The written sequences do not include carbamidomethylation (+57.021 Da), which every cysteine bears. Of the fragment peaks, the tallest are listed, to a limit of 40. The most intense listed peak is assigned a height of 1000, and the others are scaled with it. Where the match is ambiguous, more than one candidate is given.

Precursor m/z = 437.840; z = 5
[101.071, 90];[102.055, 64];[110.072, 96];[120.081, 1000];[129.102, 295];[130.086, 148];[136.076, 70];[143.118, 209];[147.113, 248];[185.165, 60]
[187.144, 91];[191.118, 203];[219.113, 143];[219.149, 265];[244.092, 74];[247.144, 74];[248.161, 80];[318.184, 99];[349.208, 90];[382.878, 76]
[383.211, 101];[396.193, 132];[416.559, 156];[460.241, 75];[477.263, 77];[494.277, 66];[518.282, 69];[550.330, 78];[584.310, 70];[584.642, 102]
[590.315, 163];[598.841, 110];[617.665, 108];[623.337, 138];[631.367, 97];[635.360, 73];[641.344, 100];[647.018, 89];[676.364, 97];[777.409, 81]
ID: VFAVSHGRESKPLTAQQTTK
Chance of being right: 0.99
Mods: none
Chemical formula: C95H157N29O30
Calculated mass: 2184.1651 Da
Bonds covered: 11 of 19
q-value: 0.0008
Organism: Homo sapiens
Neutral mass: 2184.164 Da
Order taken from the database: V1-F2, S5-H6, G7-K11, P12-L13, A15-Q16
Matched peaks:
  101.07 Imm-Q
  102.06 Imm-E
  110.07 Imm-H
  120.08 Imm-F
  129.10 y1-H2O
  130.09 y1-NH3
  147.11 y1
  191.12 int. FA-CO
  219.11 int. FA
  219.15 a2
  247.14 b2
  248.16 y2
  318.18 b3
  349.21 y3
  460.24 y4-NH3
  477.26 y4
  494.28 y9++
  590.32 y16+++
  623.34 y17+++
  641.34 b6
  647.02 y18+++
  676.36 y6
  777.41 y7

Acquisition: Species: Homo sapiens. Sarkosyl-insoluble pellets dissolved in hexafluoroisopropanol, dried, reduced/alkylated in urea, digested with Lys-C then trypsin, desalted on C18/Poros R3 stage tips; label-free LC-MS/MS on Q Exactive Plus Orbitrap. The sample: material: brain; extract: sarkosyl-insoluble fraction; method: label-free LC-MS/MS, Q Exactive Plus. Proteins were cut into peptides with trypsin. Fragmentation technique: HCD.